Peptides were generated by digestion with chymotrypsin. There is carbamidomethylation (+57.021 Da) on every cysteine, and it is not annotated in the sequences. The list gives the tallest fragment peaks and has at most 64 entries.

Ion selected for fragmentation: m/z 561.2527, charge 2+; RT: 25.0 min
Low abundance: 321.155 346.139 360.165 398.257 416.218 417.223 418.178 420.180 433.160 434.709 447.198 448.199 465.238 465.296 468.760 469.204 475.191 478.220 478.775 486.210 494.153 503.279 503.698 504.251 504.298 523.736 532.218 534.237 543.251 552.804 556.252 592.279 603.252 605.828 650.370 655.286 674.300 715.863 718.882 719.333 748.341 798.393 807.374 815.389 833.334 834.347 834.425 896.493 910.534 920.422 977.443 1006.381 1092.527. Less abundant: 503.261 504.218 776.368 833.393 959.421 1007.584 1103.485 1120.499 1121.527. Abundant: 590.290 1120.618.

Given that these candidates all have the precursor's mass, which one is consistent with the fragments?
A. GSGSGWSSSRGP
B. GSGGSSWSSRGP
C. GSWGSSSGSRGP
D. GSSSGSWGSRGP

A = GSGSGWSSSRGP. b and y ions that find a matching peak: 9 for A, 7 for B, 3 for C and 2 for D.

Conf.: 0.99
Peak identities: 416.218 y4 | 503.261 y5 | 590.290 y6 | 776.368 y7 | 833.393 y8 | 920.422 y9 | 977.443 y10 | 346.139 b5 | 532.218 b6 | 815.389 y8-H2O | 959.421 y10-H2O | 523.736 y11-H2O^2 | 504.218 a6